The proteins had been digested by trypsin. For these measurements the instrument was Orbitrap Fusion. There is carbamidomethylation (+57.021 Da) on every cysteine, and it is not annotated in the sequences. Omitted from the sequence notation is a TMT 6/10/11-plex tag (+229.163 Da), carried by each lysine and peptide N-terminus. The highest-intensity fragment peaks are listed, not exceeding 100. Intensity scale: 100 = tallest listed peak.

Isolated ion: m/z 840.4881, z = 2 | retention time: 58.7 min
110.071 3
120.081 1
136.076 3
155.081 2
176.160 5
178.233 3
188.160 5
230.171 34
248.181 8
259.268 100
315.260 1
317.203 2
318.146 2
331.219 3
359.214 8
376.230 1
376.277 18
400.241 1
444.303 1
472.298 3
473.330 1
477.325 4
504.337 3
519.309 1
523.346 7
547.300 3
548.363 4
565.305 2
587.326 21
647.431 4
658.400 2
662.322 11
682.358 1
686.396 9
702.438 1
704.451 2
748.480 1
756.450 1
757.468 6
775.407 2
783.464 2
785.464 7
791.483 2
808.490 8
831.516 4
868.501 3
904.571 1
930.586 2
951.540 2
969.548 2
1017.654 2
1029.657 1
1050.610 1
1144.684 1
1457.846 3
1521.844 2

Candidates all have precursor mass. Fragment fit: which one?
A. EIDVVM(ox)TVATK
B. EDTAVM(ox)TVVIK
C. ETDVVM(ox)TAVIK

EIDVVM(ox)TVATK, option A. Matched b and y ions: 10 for A, 2 for B and 2 for C.

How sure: very high, 99%
Annotated peaks:
m/z 376.277: y1+
m/z 477.325: y2+
m/z 548.363: y3+
m/z 647.431: y4+
m/z 748.480: y5+
m/z 359.214: b1+
m/z 472.298: b2+
m/z 587.326: b3+
m/z 686.396: b4+
m/z 785.464: b5+
m/z 831.516: y6-CH4SO+
m/z 930.586: y7-CH4SO+
m/z 1029.657: y8-CH4SO+
m/z 1144.684: y9-CH4SO+
m/z 868.501: b6-CH4SO+
m/z 969.548: b7-CH4SO+
m/z 331.219: a1+
m/z 444.303: a2+
m/z 658.400: a4+
m/z 757.468: a5+
m/z 808.490: p-CH4SO++
m/z 230.171: whole tag